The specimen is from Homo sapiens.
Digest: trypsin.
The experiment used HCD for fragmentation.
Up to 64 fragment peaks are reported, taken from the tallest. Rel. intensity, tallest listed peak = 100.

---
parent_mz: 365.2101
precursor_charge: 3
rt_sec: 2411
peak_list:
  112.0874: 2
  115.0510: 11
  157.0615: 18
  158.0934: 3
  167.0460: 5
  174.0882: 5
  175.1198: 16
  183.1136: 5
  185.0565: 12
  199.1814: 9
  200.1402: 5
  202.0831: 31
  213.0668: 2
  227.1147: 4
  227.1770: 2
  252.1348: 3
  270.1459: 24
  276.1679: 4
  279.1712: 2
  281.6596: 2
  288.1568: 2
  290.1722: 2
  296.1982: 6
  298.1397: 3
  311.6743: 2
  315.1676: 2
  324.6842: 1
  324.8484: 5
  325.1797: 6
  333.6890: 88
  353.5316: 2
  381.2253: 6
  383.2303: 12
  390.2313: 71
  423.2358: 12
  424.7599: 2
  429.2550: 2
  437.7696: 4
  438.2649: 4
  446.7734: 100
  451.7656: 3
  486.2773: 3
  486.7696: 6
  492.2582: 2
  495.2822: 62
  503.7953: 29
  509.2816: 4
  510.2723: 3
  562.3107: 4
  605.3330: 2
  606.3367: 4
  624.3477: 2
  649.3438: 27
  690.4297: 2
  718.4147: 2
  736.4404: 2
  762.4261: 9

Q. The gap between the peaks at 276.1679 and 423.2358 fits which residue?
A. The gap amounts to 147.0679; the matching residue is phenylalanine (F) at residue mass 147.0684.

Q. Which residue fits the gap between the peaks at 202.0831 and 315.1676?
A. Between the peaks lies a gap of 113.0845, matching leucine or isoleucine (L/I), for which the residue mass is 113.0841.

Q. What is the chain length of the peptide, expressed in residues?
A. Residues: 9.

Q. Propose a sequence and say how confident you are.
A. {"SNLLSRFTR": "99%"}

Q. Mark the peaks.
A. immonium R-NH3 = 112.0874; y1-NH3 = 158.0934; a2 = 174.0882; y1 = 175.1198; b2-NH3 = 185.0565; internal LL-CO = 199.1814; b2 = 202.0831; internal LL = 227.1770; y2 = 276.1679; y4-NH3 2+ = 281.6596; y4 2+ = 290.1722; b3-NH3 = 298.1397; b3 = 315.1676; y5-H2O 2+ = 324.6842; y5-NH3 2+ = 325.1797; y5 2+ = 333.6890; y6-H2O 2+ = 381.2253; y6 2+ = 390.2313; y3 = 423.2358; y7-H2O 2+ = 437.7696; y7-NH3 2+ = 438.2649; y7 2+ = 446.7734; internal SRFT = 492.2582; y8-NH3 2+ = 495.2822; y8 2+ = 503.7953; y4-NH3 = 562.3107; y5-NH3 = 649.3438; y6-NH3 = 762.4261

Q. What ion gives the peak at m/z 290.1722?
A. The peak at m/z 290.1722 belongs to y4 2+, i.e. the last 4 residues (RFTR), charge 2+.